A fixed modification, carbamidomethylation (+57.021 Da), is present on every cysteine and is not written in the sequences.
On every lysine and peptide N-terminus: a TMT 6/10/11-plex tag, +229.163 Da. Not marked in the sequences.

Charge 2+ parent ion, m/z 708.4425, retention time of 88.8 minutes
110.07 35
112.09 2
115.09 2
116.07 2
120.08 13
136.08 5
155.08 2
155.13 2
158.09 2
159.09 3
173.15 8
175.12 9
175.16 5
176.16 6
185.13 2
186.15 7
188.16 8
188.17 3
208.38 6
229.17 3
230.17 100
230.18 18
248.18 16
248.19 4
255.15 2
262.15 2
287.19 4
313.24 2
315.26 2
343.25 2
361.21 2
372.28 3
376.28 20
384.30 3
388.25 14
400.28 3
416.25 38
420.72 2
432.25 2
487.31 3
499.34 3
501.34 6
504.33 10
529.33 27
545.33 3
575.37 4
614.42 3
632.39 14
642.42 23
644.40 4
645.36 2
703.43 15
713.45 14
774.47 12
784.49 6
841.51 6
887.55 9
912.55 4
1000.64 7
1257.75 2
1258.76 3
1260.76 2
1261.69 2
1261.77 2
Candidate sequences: {"WLLAAGAQK": 0.99}
Modifications: only the fixed ones | Molecular formula: C61[13C]8H112N14[15N]2O15 | Monoisotopic mass: 1414.8702 Da | Backbone bonds with an ion: 8 of 8 | Protein match: Tripeptidyl-peptidase 1 (TPP1, O14773) | Location: 102-110 | Species: Homo sapiens | Measured neutral mass: 1414.870 Da
Explained peaks:
- 159.09: imm W
- 185.13: internal LA
- 230.17: intact tag
- 376.28: y1+
- 388.25: a1+
- 416.25: b1+
- 487.31: y2-NH3+
- 501.34: a2+
- 504.33: y2+
- 529.33: b2+
- 575.37: y3+
- 614.42: a3+
- 632.39: y4+
- 642.42: b3+
- 703.43: y5+
- 713.45: b4+
- 774.47: y6+
- 784.49: b5+
- 841.51: b6+
- 887.55: y7+
- 912.55: b7+
- 1000.64: y8+

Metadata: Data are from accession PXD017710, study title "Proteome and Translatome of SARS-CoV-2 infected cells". The sample under study is from Homo sapiens. Methanol/chloroform precipitation, urea lysis, LysC/trypsin digestion, C18 SepPak desalting, TMT labelling, pooling, high-pH reversed-phase fractionation (8 fractions); Q Exactive HF. Sample details: run type: fraction series; material: cells; fraction: 8. Digestion of the proteins employed trypsin. The fragmentation method was HCD, and the measurements were made on Q Exactive HF.